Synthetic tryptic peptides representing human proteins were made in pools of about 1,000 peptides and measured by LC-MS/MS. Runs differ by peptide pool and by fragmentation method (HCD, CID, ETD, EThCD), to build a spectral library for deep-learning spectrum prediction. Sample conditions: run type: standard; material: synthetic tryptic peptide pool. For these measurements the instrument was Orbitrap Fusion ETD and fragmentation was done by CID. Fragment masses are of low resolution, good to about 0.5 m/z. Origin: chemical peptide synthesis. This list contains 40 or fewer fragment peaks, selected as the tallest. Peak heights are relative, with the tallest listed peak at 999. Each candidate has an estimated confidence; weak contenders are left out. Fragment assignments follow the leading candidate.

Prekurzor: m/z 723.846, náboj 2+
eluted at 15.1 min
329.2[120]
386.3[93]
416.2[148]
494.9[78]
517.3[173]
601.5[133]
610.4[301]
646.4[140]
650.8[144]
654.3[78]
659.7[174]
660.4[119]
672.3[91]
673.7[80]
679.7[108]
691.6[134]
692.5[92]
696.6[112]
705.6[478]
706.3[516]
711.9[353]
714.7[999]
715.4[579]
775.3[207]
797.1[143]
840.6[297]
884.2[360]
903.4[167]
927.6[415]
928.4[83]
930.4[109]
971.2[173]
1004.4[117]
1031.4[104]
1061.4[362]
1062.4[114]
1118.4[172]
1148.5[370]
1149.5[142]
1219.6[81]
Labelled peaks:
m/z 714.7: parent-H2O++
m/z 1148.5: y_11+
m/z 1061.4: y_10+
m/z 610.4: y_12++
m/z 775.3: y_7+
m/z 517.3: y_5+
m/z 1118.4: b_12+
m/z 903.4: y_8+
m/z 416.2: y_4+
m/z 650.8: y_13-H2O++
m/z 1149.5: y_11+ isotope
m/z 646.4: y_6+
m/z 329.2: y_3+
m/z 1004.4: y_9+
m/z 1062.4: y_10+ isotope
m/z 930.4: b_10+
m/z 1031.4: b_11+
m/z 386.3: b_5+
m/z 672.3: b_8+
m/z 1219.6: y_12+
m/z 654.3: b_8-H2O+
Peptide call: GAVASGTQEETSGPR
Confidence: 99%
Mods: none
Chemical formula: C57H95N19O25
Share of listed intensity explained: 49%
Bonds covered: 10 of 14
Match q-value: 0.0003
Neutral mass: 1445.677 Da
Peptide ends: one end was not made by the enzyme